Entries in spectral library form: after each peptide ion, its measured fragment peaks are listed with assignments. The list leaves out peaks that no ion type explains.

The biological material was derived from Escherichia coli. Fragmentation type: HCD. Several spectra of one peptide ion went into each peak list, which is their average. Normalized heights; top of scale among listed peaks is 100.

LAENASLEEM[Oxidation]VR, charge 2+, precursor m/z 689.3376
102.06  15 imm(E), 157.13  57 a2, 175.12  37 y1, 185.13  80 b2, 314.17  18 b3
386.17  16 AENA internal, 421.22  16 y3, 486.27  13 y4-CH4SO, 499.25  14 b5, 550.27  30 y4
615.31  23 y5-CH4SO, 679.31  62 y5, 680.83  17 parent-NH3++, 728.39  20 y6-CH4SO, 792.39  48 y6
815.43  54 y7-CH4SO, 879.42  100 y7, 886.46  21 y8-CH4SO, 950.46  35 y8, 1000.51  27 y9-CH4SO
1064.50  32 y9, 1129.55  15 y10-CH4SO, 1193.55  18 y10
Match probability: 99%

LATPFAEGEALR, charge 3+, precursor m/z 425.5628
120.08  100 imm(F), 157.13  15 a2, 158.09  17 y1-NH3, 175.12  80 y1, 185.13  13 b2
288.20  14 y2, 316.11  7 EGE internal, 316.17  12 PFA internal, 359.24  31 y3, 488.28  8 y4
545.30  47 y5, 656.34  10 y6-H2O, 674.35  16 y6, 745.39  13 y7
Match probability: 99%

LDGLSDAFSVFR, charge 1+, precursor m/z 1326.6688
112.09  3 imm(R-NH3), 120.08  3 imm(F), 129.11  2 imm(R), 157.11  1 y1-H2O, 175.12  33 y1
274.10  2 SDA internal, 286.14  4 b3, 306.14  2 AFS internal, 322.19  6 y2, 421.26  3 y3
508.29  4 y4, 644.33  2 a7, 654.30  3 b7-H2O, 655.36  3 y5, 672.32  3 b7
726.39  84 y6, 791.39  2 a8, 819.39  3 b8, 823.41  2 y7-H2O, 824.40  3 y7-NH3
841.42  4 y7, 888.41  2 b9-H2O, 987.47  2 b10-H2O, 1080.54  3 y10-H2O, 1098.56  100 y10
1196.56  2 y11-NH3, 1308.66  15 parent-H2O
Match probability: 99%

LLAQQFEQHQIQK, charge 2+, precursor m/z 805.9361
120.08  16 imm(F), 129.10  46 y1-H2O, 130.09  19 y1-NH3, 147.11  38 y1, 185.13  9 LA internal
199.18  99 a2, 200.10  37 AQ internal, 227.18  100 b2, 257.12  13 QQ internal, 257.16  26 y2-H2O
258.14  37 y2-NH3, 275.17  30 y2, 298.21  23 b3, 313.19  14 LAQ internal, 328.16  19 AQQ internal
388.26  23 y3, 426.27  13 b4, 498.31  8 y4-H2O, 499.29  10 y4-NH3, 516.31  23 y4
554.33  8 b5, 584.79  13 y9-NH3++, 648.33  20 y10-H2O++, 648.82  34 y10-NH3++, 653.38  35 y5
684.34  15 y11-NH3++, 692.85  57 y11++, 749.39  17 y12++, 764.40  16 y6-NH3, 797.42  21 parent-NH3++
910.48  33 y7, 1040.51  9 y8-NH3, 1057.54  61 y8, 1095.56  10 b9, 1167.59  11 y9-H2O
1168.58  30 y9-NH3, 1185.60  30 y9, 1223.62  23 b10, 1296.64  17 y10-NH3, 1297.63  21 y10-NH3 iso1
1313.66  11 y10, 1336.70  14 b11, 1367.67  9 y11-NH3, 1384.70  29 y11
Match probability: 99%